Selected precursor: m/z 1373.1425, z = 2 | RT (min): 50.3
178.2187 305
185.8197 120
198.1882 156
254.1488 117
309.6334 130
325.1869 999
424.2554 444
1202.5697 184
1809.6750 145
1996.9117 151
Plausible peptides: {"[Delta:H(2)C(2)]-INAVMPDGTAVTTMDAQSYYTTVGGR": "40%"}
Peak identities: 1202.5697 (y(11)), 254.1488 (b(2)), 325.1869 (b(3)), 424.2554 (b(4))

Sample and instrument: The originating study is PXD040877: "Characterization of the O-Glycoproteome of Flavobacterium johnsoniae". The specimen is from Flavobacterium johnsoniae UW101. Recorded for this sample: strain: UW101; extract: SDS-PAGE gel bands, trypsin digest. The enzyme used for digestion was trypsin. Spectrometer: Orbitrap Fusion Lumos.